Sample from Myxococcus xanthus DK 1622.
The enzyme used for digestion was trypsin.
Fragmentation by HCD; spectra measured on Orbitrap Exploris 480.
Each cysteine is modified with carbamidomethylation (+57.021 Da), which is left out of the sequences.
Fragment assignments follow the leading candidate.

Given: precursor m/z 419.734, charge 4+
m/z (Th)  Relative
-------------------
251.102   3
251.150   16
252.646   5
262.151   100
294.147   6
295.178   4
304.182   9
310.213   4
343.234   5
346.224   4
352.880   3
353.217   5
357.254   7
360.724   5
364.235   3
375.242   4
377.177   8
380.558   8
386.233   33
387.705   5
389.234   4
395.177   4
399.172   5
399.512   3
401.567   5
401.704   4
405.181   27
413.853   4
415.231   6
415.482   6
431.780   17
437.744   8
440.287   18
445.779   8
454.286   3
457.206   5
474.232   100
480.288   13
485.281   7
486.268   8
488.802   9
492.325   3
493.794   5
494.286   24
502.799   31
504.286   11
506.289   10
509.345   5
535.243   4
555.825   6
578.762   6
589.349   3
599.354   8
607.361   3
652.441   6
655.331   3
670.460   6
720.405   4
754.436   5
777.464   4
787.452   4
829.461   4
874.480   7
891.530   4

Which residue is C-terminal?
Arginine [R].

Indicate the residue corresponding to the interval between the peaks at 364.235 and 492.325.
Subtraction gives 128.090, which matches the residue mass of lysine (K) (128.095).

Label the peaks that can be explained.
y2 = 262.151, y3 = 377.177, y4 = 474.232, b2 = 251.150, b3 = 364.235, b4 = 492.325, b5 = 607.361, b5++ = 304.182, b6++ = 360.724, b7 = 777.464, b7++ = 389.234, b8++ = 445.779, b9++ = 502.799, b11+++ = 401.567, y4-NH3 = 457.206, b3-H2O = 346.224, b5-H2O = 589.349, b5-H2O++ = 295.178, b9-H2O++ = 493.794, b9-NH3++ = 494.286, p-H2O++++ = 415.231, p-NH3++++ = 415.482

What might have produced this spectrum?
1) HLLKDLGINPTPDSR [0.99]

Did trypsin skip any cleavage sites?
1, on the C-terminal side of K4.

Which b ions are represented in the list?
b2, b3, b4, b5, b6, b7, b8, b9 and b11.